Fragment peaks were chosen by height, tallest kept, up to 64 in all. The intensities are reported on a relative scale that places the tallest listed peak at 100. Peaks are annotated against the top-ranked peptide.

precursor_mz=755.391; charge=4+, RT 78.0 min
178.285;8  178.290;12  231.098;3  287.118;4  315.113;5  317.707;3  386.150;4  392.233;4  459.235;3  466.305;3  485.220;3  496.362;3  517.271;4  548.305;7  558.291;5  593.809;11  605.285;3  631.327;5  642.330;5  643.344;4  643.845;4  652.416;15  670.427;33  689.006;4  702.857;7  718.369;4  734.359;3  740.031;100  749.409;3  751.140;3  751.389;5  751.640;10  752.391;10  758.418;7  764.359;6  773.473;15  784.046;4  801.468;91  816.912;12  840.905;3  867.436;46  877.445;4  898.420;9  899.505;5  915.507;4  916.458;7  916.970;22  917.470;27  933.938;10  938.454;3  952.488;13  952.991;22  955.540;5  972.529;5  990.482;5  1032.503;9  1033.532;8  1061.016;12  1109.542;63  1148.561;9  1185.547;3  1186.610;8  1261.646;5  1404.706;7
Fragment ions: 231.098 is internal-TE, 315.113 is internal-PGC(+57.02), 386.150 is internal-PGC(+57.02)A, 392.233 is b7-H2O++, 485.220 is internal-PGC(+57.02)AV, 496.362 is b4, 517.271 is y9++, 558.291 is b10++, 593.809 is b11++, 631.327 is y11++, 643.344 is b12++, 643.845 is b12++ isotope, 652.416 is b6-H2O, 670.427 is b6, 702.857 is y12++, 740.031 is y20+++, 751.140 is precursor-NH3++++, 751.389 is precursor-NH3++++ isotope, 751.640 is precursor-NH3++++ 2nd isotope, 752.391 is y13++, 764.359 is y6, 773.473 is a7, 801.468 is b7, 816.912 is y14++, 867.436 is y15++, 877.445 is y7, 916.970 is y16++, 917.470 is y16++ isotope, 952.488 is y17++, 952.991 is y17++ isotope, 955.540 is b9, 1032.503 is y18++, 1033.532 is y9, 1061.016 is y19++, 1109.542 is y20++, 1148.561 is y10, 1186.610 is b11, 1261.646 is y11, 1404.706 is y12
Best hit: RILLSSMPGC(+57.02)AVTEVE(+14.02)IDGVLHEYSTK
Reliability: very likely
PTMs: carbamidomethylation on C10 and methylation on E16
Elemental formula: C131H216N34O43S2
Calculated mass: 3017.5202 Da
Backbone bonds with an ion: 16 of 26
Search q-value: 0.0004
From protein: DNA-directed RNA polymerase subunit alpha (rpoA, P0A7Z6)
Observed mass: 3017.535 Da

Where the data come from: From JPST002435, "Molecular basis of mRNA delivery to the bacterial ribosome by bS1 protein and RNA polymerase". The sample is from Escherichia coli. Recorded for this sample: fraction: peptide SEC fraction 8. Proteolytic enzyme: trypsin. MS/MS on Orbitrap Fusion Lumos, fragmentation by HCD.